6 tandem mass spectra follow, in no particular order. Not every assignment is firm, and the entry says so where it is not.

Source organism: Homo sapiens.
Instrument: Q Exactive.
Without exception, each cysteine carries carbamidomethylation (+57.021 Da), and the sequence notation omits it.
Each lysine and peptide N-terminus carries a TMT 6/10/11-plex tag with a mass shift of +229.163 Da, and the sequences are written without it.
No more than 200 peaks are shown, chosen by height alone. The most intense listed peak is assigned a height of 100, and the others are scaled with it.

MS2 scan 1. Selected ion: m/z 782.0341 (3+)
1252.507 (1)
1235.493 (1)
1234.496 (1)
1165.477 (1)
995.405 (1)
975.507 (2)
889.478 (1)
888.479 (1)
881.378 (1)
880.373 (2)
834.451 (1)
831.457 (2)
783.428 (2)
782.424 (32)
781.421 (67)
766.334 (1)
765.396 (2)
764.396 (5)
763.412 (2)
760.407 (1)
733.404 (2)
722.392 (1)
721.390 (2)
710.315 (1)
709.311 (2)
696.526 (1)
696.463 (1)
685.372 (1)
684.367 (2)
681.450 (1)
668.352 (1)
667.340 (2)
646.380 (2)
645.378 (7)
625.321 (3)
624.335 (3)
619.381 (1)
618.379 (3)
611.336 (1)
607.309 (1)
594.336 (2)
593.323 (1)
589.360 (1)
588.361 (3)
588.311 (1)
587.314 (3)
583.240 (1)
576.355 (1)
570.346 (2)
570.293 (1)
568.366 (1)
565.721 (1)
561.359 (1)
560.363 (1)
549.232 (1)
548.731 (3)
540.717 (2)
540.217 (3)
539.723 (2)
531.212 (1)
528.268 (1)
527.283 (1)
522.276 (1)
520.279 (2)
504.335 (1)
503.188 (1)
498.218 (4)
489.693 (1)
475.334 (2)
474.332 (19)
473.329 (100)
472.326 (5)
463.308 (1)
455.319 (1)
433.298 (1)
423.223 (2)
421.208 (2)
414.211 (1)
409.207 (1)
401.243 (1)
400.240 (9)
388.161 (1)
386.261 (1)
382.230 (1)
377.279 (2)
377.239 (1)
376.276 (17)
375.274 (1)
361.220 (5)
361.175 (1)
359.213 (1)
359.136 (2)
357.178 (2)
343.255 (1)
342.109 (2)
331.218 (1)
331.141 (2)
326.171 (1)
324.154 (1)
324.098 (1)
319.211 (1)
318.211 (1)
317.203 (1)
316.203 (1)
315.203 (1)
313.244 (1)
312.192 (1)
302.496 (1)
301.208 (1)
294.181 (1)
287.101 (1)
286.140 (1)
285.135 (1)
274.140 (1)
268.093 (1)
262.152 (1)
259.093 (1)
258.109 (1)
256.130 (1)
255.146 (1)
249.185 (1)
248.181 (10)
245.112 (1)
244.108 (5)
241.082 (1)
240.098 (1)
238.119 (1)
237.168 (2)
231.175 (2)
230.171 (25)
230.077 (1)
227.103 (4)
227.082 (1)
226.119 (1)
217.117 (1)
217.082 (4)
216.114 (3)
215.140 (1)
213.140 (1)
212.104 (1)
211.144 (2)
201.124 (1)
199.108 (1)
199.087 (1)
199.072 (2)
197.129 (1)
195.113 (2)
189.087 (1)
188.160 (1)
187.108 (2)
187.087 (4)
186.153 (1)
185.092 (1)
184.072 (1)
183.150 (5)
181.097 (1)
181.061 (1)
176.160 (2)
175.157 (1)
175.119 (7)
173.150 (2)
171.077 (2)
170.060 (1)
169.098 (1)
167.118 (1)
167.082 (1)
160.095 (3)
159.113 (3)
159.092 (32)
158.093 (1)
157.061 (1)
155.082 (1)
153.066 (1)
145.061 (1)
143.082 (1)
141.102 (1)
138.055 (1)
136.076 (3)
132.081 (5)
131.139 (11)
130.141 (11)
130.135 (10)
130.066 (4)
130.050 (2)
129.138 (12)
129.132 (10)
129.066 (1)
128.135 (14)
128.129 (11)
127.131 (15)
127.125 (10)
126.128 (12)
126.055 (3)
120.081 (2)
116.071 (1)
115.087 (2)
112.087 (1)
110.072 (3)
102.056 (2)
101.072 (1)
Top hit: TS(ph)PNGNDTSSVSGWGDPK [confident]
Elemental formula: C90[13C]8H153N24[15N]2O38P
Error: +0.8 ppm
Matched intensity: 57%
Bond coverage: 13 of 17
Observed mass: 2343.080 Da
Order not fixed by the main ion series: P3-N4, T8-V11
Fragment assignments:
126.128: reporter ion
127.125: reporter ion
127.131: reporter ion
128.129: reporter ion
128.135: reporter ion
129.132: reporter ion
129.138: reporter ion
130.135: reporter ion
130.141: reporter ion
131.139: reporter ion
145.061: int. SG
159.092: Imm-W
159.113: int. SV-CO
160.095: Imm-W iso1
169.098: int. SV-H2O
171.077: int. TS-H2O
187.108: int. SV
189.087: int. TS
199.072: int. DT-H2O
212.104: int. PN
216.114: int. GW-CO
217.082: int. DT
217.117: int. GW-CO iso1
230.077: int. ND
230.171: cleaved tag
231.175: cleaved tag iso1
237.168: y2^2+
244.108: int. GW
245.112: int. GW iso1
256.130: int. SSV-H2O
274.140: int. SSV
287.101: int. GND
331.141: int. SGW
331.218: b1
359.136: int. WGD
361.175: int. SSVS
376.276: y1
377.279: y1 iso1
388.161: int. SGWG
400.240: b2-H3PO4
401.243: b2-H3PO4 iso1
455.319: y2-H2O
473.329: y2
474.332: y2 iso1
475.334: y2 iso2
498.218: b2
570.346: y3-H2O
588.361: y3
589.360: y3 iso1
611.336: b4-H3PO4
645.378: y4
646.380: y4 iso1
668.352: b5-H3PO4
709.311: b4
710.315: b4 iso1
766.334: b5
831.457: y5
880.373: b6
881.378: b6 iso1
888.479: y6
889.478: y6 iso1
975.507: y7
995.405: b7
1165.477: b9-H2O
1252.507: b10-H2O

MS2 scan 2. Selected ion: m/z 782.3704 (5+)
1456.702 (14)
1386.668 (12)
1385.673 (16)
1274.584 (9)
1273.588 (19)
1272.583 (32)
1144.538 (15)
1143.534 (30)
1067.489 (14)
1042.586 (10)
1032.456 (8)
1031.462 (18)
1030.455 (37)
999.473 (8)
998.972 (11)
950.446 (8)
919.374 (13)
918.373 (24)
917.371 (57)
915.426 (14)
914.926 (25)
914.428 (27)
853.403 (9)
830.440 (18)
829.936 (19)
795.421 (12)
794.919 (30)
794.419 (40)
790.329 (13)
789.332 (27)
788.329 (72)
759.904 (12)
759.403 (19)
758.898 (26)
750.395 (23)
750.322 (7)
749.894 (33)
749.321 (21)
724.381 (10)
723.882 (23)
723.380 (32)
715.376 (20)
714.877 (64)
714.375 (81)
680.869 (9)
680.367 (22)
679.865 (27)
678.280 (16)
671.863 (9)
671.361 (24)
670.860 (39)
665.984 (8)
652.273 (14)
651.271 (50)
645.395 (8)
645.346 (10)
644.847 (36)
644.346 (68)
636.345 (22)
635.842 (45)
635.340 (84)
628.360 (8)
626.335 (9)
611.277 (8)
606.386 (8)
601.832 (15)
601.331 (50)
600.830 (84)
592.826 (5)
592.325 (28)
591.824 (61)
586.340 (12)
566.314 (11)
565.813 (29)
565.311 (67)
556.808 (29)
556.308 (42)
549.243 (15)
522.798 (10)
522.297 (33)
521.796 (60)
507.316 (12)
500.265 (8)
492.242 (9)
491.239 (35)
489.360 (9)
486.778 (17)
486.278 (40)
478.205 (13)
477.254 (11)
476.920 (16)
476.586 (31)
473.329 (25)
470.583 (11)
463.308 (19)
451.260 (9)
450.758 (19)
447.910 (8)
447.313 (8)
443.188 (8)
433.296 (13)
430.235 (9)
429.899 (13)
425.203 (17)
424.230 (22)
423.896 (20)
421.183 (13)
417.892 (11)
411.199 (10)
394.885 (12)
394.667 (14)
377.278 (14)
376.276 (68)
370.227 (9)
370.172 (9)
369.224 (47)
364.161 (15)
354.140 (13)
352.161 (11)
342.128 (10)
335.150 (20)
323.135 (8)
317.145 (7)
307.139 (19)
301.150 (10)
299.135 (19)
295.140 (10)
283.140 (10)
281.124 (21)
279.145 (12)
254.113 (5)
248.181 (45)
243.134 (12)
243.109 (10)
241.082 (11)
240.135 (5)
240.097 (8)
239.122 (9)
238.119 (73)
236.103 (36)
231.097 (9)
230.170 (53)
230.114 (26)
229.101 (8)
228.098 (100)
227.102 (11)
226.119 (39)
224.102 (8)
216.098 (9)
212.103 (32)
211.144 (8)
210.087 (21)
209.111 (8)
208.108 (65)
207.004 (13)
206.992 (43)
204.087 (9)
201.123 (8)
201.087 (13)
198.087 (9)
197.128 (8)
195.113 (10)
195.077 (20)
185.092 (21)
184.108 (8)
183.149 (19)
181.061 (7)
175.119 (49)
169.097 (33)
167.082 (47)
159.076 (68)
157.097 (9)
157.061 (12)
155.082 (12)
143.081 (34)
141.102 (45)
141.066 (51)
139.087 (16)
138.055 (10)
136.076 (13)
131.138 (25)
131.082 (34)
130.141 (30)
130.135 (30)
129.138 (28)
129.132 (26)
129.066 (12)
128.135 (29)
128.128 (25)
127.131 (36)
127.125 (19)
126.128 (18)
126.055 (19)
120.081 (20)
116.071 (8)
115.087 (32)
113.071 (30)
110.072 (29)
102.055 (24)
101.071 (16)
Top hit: RSTAPSAAASASASAAASS(ph)PAGGGAEALELLEHCGVCR [leaning]; alternatively RSTAPSAAASASASAAAS(ph)SPAGGGAEALELLEHCGVCR [doubtful]
Same sequence; the site is what is uncertain.
Observed mass: 3906.816 Da
Fragment assignments under the best match:
101.071: int. AG-CO
102.055: Imm-E
110.072: Imm-H
115.087: int. AA-CO
126.128: reporter ion
127.125: reporter ion
127.131: reporter ion
128.128: reporter ion
128.135: reporter ion
129.066: int. AG
129.132: reporter ion
129.138: reporter ion
130.135: reporter ion
130.141: reporter ion
131.082: int. SA-CO
131.138: reporter ion
141.066: int. SA-H2O
141.102: int. AP-CO
143.081: int. AA
157.097: int. GV
159.076: int. SA
167.082: int. PS-H2O
169.097: int. AP
175.119: y1
185.092: int. PS
201.087: int. AE
212.103: int. SAA-H2O
226.119: int. PAG
230.114: int. SAA
230.170: cleaved tag
243.109: int. AGGG
243.134: int. LE
283.140: int. PAGG
301.150: int. SAAA
317.145: int. ASAS
335.150: y2
394.667: y6^2+
411.199: int. PAGGGA
450.758: b7^2+
451.260: b7^2+ iso1
486.278: b8^2+
486.778: b8^2+ iso1
491.239: y4
492.242: y4 iso1
521.796: b9^2+
522.297: b9^2+ iso1
522.798: b9^2+ iso2
556.308: b10-H2O^2+
556.808: b10-H2O^2+ iso1
565.311: b10^2+
565.813: b10^2+ iso1
566.314: b10^2+ iso2
591.824: b11-H2O^2+
592.325: b11-H2O^2+ iso1
592.826: b11-H2O^2+ iso2
600.830: b11^2+
601.331: b11^2+ iso1
601.832: b11^2+ iso2
628.360: b4-NH3
635.340: b12-H2O^2+
635.842: b12-H2O^2+ iso1
636.345: b12-H2O^2+ iso2
644.346: b12^2+
644.847: b12^2+ iso1
645.346: b12^2+ iso2
645.395: b4
651.271: y5
652.273: y5 iso1
665.984: y19^3+
670.860: b13-H2O^2+
671.361: b13-H2O^2+ iso1
671.863: b13-H2O^2+ iso2
679.865: b13^2+
680.367: b13^2+ iso1
680.869: b13^2+ iso2
714.375: b14-H2O^2+
714.877: b14-H2O^2+ iso1
715.376: b14-H2O^2+ iso2
723.380: b14^2+
723.882: b14^2+ iso1
724.381: b14^2+ iso2
749.894: b15-H2O^2+
750.395: b15-H2O^2+ iso1
758.898: b15^2+
759.403: b15^2+ iso1
759.904: b15^2+ iso2
788.329: y6
789.332: y6 iso1
790.329: y6 iso2
794.419: b16^2+
794.919: b16^2+ iso1
795.421: b16^2+ iso2
829.936: b17^2+
830.440: b17^2+ iso1
914.428: y17^2+
914.926: y17^2+ iso1
915.426: y17^2+ iso2
917.371: y7
918.373: y7 iso1
919.374: y7 iso2
1030.455: y8
1031.462: y8 iso1
1032.456: y8 iso2
1042.586: b9
1143.534: y9
1144.538: y9 iso1
1272.583: y10
1273.588: y10 iso1
1274.584: y10 iso2
1385.673: y11
1386.668: y11 iso1
1456.702: y12

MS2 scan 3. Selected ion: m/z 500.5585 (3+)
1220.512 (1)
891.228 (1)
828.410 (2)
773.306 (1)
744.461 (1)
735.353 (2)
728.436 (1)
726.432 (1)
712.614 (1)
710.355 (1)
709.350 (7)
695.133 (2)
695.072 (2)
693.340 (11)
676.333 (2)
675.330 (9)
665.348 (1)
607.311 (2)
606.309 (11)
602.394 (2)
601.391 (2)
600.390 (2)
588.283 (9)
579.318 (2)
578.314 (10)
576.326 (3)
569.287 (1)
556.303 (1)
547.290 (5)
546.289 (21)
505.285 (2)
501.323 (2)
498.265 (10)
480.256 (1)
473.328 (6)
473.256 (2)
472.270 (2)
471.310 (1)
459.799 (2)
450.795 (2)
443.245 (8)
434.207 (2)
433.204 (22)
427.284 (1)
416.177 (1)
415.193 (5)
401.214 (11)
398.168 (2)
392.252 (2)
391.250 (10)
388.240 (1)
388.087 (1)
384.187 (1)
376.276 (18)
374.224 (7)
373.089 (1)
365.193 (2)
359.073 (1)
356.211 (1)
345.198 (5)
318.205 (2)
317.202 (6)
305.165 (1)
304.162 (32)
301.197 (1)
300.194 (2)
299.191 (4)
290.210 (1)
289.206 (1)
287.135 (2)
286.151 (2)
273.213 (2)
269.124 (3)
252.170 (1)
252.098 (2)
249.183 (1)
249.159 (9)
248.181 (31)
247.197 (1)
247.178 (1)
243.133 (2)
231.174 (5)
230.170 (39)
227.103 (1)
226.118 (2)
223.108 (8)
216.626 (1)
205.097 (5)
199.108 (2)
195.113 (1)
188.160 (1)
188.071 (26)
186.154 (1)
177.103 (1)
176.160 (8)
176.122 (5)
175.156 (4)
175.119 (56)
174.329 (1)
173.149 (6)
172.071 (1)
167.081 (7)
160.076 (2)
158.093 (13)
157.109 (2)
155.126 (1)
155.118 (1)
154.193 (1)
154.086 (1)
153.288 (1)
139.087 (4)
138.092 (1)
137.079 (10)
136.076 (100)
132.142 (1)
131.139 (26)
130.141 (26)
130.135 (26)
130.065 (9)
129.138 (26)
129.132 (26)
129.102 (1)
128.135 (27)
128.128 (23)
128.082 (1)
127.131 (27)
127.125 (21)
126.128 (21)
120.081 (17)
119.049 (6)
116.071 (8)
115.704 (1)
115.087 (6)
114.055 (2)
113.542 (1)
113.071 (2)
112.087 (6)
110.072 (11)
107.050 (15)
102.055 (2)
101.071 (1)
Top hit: SGS(ph)YSYLEER [fairly confident]; alternatively SGSYS(ph)YLEER [doubtful]
Same sequence; the site is what is uncertain.
Elemental formula: C59[13C]4H96N14[15N]O25P
Error: -0.5 ppm
Matched intensity: 63%
Bond coverage: 7 of 9
Observed mass: 1498.654 Da
Order not fixed by the main ion series: S3-S5
Fragment assignments under the best match:
102.055: Imm-E
112.087: Imm-R-NH3
126.128: reporter ion
127.125: reporter ion
127.131: reporter ion
128.128: reporter ion
128.135: reporter ion
129.132: reporter ion
129.138: reporter ion
130.135: reporter ion
130.141: reporter ion
131.139: reporter ion
132.142: reporter ion iso1
136.076: Imm-Y
137.079: Imm-Y iso1
157.109: y1-H2O
158.093: y1-NH3
175.119: y1
176.122: y1 iso1
230.170: cleaved tag
231.174: cleaved tag iso1
243.133: int. LE
286.151: y2-H2O
287.135: y2-NH3
289.206: a1
304.162: y2
305.165: y2 iso1
317.202: b1
318.205: b1 iso1
356.211: b2-H2O
374.224: b2
388.087: int. GS(ph)Y
415.193: y3-H2O
416.177: y3-NH3
433.204: y3
434.207: y3 iso1
443.245: b3-H3PO4
546.289: y4
547.290: y4 iso1
606.309: b4-H3PO4
607.311: b4-H3PO4 iso1
693.340: b5-H3PO4
709.350: y5
710.355: y5 iso1
773.306: b5-H2O

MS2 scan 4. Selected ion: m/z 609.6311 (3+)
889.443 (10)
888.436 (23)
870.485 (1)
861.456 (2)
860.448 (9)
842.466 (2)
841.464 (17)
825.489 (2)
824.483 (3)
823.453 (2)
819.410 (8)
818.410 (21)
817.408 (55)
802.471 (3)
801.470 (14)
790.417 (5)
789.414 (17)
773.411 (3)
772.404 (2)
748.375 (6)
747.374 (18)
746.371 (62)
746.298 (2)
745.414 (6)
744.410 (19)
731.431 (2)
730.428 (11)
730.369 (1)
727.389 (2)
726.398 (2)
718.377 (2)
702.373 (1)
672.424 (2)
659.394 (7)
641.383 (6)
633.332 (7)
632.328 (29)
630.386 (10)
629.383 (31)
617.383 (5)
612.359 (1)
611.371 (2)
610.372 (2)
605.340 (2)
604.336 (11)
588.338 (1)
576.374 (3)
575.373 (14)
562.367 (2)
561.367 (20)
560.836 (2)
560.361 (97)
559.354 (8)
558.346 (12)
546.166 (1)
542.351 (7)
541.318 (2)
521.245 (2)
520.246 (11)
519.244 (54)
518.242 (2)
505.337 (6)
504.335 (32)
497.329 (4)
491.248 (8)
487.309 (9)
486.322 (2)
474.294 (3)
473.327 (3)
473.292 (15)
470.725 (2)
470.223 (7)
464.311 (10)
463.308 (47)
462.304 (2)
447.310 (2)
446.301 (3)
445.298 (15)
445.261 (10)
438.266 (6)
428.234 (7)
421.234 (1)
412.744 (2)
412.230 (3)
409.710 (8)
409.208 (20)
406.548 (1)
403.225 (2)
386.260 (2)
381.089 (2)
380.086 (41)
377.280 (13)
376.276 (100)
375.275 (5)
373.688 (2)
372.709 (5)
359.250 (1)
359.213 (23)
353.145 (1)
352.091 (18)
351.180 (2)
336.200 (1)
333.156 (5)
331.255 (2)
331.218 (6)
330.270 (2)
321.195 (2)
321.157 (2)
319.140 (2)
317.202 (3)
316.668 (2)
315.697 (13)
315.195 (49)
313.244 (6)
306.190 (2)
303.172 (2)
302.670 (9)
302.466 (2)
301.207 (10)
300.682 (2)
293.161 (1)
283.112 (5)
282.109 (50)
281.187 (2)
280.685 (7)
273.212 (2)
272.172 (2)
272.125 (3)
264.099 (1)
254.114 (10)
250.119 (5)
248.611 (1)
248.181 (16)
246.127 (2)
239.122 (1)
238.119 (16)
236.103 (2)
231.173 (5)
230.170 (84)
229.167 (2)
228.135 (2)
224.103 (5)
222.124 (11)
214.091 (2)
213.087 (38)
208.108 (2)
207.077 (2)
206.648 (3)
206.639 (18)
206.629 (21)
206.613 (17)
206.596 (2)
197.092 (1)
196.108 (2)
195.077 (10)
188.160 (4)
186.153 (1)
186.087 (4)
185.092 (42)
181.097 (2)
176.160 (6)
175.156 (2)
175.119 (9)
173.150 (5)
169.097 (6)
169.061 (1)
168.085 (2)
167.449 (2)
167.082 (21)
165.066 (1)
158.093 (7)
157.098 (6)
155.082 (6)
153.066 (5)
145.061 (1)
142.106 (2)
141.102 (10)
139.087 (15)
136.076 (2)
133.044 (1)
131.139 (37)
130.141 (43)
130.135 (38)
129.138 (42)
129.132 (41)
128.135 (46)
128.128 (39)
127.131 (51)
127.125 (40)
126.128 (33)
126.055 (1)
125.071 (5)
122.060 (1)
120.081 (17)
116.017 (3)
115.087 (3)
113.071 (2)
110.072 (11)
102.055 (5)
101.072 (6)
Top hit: ECINAAPDS(ph)PSK [confident]
Elemental formula: C68[13C]8H126N17[15N]2O28PS
Error: +1.5 ppm
Matched intensity: 69%
Bond coverage: 9 of 11
Observed mass: 1825.871 Da
Order not fixed by the main ion series: P7-S9
Fragment assignments:
102.055: Imm-E
126.128: reporter ion
127.125: reporter ion
127.131: reporter ion
128.128: reporter ion
128.135: reporter ion
129.132: reporter ion
129.138: reporter ion
130.135: reporter ion
130.141: reporter ion
131.139: reporter ion
133.044: Imm-C(cam)
141.102: int. AP-CO
142.106: int. AP-CO iso1
157.098: int. PS-CO
158.093: int. NA-CO
167.082: int. PS-H2O
168.085: int. PS-H2O iso1
169.097: int. AP
185.092: int. PS
186.087: int. NA
213.087: int. PD
214.091: int. PD iso1
228.135: int. IN
230.170: cleaved tag
231.173: cleaved tag iso1
272.172: y3-NH3^2+
280.685: y3^2+
281.187: y3^2+ iso1
315.195: y4-H3PO4^2+
315.697: y4-H3PO4^2+ iso1
331.218: a1
352.091: int. S(ph)PS
359.213: b1
359.250: y1-NH3
372.709: y5-H3PO4^2+
376.276: y1
377.280: y1 iso1
380.086: int. PDS(ph)
381.089: int. PDS(ph) iso1
421.234: y6-H3PO4^2+
445.298: y2-H2O
446.301: y2-H2O iso1
463.308: y2
464.311: y2 iso1
470.223: y6^2+
470.725: y6^2+ iso1
491.248: a2
519.244: b2
520.246: b2 iso1
521.245: b2 iso2
542.351: y3-H2O
560.361: y3
561.367: y3 iso1
562.367: y3 iso2
604.336: a3
605.340: a3 iso1
629.383: y4-H3PO4
630.386: y4-H3PO4 iso1
632.328: b3
633.332: b3 iso1
718.377: a4
744.410: y5-H3PO4
745.414: y5-H3PO4 iso1
746.371: b4
747.374: b4 iso1
748.375: b4 iso2
789.414: a5
790.417: a5 iso1
817.408: b5
818.410: b5 iso1
819.410: b5 iso2
841.464: y6-H3PO4
842.466: y6-H3PO4 iso1

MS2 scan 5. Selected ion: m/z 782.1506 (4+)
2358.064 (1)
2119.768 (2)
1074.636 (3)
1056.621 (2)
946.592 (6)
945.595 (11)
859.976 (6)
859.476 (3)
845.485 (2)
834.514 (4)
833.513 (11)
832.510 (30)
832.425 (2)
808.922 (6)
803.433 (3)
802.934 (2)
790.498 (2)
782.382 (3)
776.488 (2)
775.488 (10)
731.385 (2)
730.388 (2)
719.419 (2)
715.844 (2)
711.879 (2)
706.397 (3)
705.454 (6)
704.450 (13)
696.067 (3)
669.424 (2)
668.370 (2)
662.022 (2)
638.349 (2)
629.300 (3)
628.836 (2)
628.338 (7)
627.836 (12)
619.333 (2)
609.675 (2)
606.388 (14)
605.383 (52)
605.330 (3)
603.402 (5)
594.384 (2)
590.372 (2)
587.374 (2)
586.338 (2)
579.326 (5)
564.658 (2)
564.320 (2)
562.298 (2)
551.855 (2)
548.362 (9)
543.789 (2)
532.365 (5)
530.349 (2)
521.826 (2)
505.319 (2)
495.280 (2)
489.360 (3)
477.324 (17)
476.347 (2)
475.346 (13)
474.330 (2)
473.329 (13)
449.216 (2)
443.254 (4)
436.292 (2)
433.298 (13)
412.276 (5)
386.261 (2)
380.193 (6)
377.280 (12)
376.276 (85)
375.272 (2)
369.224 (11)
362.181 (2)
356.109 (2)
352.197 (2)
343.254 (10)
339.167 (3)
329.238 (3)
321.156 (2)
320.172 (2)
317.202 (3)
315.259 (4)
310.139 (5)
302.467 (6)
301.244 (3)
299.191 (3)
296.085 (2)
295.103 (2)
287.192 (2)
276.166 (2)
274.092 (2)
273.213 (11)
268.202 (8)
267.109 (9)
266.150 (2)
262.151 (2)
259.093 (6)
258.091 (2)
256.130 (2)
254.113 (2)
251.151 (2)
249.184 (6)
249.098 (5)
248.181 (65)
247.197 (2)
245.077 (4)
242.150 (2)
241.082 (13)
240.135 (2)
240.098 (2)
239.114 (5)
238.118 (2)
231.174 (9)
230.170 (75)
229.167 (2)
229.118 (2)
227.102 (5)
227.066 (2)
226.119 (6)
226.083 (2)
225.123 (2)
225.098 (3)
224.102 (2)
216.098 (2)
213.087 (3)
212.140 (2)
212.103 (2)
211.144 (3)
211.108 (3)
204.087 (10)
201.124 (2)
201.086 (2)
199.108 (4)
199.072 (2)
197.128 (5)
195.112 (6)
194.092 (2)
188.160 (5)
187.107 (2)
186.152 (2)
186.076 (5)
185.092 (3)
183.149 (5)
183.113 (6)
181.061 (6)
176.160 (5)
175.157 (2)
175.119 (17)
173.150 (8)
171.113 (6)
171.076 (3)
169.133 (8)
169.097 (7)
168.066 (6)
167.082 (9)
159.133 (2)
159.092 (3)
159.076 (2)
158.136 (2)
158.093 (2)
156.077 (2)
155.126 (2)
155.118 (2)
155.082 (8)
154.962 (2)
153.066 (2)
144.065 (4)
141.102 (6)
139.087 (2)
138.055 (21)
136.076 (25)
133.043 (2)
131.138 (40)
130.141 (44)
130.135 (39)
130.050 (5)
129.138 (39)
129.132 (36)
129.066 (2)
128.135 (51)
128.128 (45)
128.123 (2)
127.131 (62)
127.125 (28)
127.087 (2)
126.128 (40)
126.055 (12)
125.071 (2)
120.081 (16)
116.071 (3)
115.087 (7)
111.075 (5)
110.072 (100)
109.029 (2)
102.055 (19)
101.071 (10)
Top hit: no confident match
Observed mass: 3124.573 Da

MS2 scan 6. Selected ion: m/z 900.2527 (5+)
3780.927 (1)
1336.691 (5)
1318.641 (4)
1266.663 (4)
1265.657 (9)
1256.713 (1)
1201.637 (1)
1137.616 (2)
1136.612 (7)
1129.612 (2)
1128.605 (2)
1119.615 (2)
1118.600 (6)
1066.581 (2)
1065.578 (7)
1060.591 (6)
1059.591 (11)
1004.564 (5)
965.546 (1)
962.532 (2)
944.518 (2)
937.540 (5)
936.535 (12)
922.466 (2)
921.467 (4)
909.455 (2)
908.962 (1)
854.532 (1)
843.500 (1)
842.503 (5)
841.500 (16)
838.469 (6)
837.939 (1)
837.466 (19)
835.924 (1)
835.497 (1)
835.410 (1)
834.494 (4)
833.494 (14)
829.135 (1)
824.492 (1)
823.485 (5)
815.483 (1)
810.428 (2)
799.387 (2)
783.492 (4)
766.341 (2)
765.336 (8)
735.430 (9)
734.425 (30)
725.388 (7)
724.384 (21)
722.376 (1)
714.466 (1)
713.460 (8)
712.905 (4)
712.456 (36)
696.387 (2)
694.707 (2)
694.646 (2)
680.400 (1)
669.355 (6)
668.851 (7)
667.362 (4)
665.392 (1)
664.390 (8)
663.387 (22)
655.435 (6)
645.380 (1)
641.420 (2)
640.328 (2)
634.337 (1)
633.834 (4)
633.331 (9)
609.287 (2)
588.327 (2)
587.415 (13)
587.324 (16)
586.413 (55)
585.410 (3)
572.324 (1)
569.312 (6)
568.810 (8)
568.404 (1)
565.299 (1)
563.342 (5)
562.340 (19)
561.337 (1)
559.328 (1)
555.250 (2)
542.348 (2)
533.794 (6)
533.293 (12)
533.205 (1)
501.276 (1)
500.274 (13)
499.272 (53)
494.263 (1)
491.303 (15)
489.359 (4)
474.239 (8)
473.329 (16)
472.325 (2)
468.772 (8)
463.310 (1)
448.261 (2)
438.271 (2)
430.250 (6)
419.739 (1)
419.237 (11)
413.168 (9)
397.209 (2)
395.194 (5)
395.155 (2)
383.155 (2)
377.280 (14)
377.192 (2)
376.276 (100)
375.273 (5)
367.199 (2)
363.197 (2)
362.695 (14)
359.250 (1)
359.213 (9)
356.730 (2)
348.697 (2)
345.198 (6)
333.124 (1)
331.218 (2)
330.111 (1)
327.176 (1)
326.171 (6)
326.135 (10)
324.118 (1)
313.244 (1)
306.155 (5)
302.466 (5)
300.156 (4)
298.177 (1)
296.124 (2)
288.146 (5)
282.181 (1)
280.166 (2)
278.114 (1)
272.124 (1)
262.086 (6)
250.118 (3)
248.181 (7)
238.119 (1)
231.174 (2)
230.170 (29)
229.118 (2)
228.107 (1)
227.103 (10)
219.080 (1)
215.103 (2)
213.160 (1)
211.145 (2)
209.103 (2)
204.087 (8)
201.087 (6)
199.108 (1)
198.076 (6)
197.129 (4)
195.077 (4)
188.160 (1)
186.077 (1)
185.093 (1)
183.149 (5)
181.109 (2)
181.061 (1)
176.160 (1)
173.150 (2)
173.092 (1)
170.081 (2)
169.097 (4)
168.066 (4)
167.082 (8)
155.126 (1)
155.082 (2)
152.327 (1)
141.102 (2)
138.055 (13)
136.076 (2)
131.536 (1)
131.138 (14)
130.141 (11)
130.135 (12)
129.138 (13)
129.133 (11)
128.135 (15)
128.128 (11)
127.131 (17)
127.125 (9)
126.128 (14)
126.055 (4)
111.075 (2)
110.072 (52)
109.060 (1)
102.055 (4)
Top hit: no peptide assigned
Observed mass: 4496.227 Da